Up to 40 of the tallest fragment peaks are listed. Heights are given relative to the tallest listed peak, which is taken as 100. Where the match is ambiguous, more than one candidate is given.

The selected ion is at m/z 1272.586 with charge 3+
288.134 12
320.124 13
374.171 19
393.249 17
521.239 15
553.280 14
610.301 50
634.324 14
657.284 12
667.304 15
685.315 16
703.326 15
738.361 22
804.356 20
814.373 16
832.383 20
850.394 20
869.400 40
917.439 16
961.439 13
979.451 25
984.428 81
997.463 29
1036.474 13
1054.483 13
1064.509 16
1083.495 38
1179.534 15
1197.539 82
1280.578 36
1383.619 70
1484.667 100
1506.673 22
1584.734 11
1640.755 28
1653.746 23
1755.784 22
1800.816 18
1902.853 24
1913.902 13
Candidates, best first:
1) STGLGDTAFFGPEPEFFIFDGVTWNVDMQGC[Carbamidomethyl]FVK (high, 99%)
Modified residues: carbamidomethylation on C31 | Formula: C177H247N39O52S2 | Monoisotopic mass: 3814.7324 Da | Source protein: Glutamine synthetase (glnA1, Q0K990) | Location: 120-153 | Organism: Cupriavidus necator | Neutral mass: 3814.736 Da | Stretches of unproven order: S1-A8, P12-E13, P14-E15, G21-V22, F32-K34
Peak assignments: 288.134: TW internal | 320.124: FDG internal | 374.171: PEF internal | 393.249: y3 | 521.239: PEFF internal | 553.280: y4 | 610.301: y5 | 634.324: PEFFI internal | 685.315: b8-18 | 703.326: b8 | 738.361: y6 | 832.383: b9-18 | 850.394: b9 | 869.400: y7 | 979.451: b10-18 | 984.428: y8 | 997.463: b10 | 1036.474: b11-18 | 1054.483: b11 | 1083.495: y9 | 1179.534: y10-18 | 1197.539: y10 | 1280.578: b13 | 1383.619: y11 | 1484.667: y12 | 1506.673: b15 | 1640.755: y14 | 1653.746: b16 | 1755.784: y15 | 1800.816: b17 | 1902.853: y16 | 1913.902: b18

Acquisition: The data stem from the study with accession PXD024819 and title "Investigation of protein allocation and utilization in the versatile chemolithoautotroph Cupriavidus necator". The material is from Cupriavidus necator H16. The study asks how the chemolithoautotroph Cupriavidus necator H16 allocates its proteome across growth conditions. Cells were grown in chemostats limited by fructose, formate, succinate or ammonium, with the dilution (growth) rate raised stepwise from 0.05 to 0.25 per hour. Steady-state proteomes were quantified label-free and used to constrain a resource balance analysis model. Recorded for this sample: strain: H16 (DSM 428); genome: GCA_000009285.2; material: whole cells; setting: chemostat steady state; medium: minimal medium, ammonium limitation (fructose carbon source); dilution rate: 0.25 per hour. Digested with trypsin. Mass spectrometer: Q Exactive HF. Fragmentation method: HCD.